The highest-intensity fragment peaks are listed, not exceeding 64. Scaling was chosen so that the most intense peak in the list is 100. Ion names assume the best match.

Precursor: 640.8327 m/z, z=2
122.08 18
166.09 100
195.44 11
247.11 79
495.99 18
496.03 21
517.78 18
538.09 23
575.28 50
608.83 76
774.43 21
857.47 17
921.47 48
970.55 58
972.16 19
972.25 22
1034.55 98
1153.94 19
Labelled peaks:
247.11 b2
517.78 y10++
608.83 prec-CH4SO++
774.43 y8
857.47 y9-CH4SO
921.47 y9
970.55 y10-CH4SO
1034.55 y10
Proposed peptide: VM(ox)LM(ox)DASAVALK
Estimated confidence: 0.90
Runners-up: n/a
Chemical formula: C54H97N13O18S2; Monoisotopic mass: 1279.6516 Da; Explained intensity: 58%; Bonds covered: 3 of 11; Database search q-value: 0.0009; Protein match: Pyruvate-flavodoxin oxidoreductase 3 (SS50377_15961, K7REL0); Location: 541-552; Order taken from the database: V1-M2, D5-K12

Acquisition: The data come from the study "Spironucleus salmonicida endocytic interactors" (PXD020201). Material from Spironucleus salmonicida was analysed. Recorded for this sample: extract: native anti-HA co-immunoprecipitation eluate. The digestion used trypsin. The data come from Orbitrap Fusion Lumos.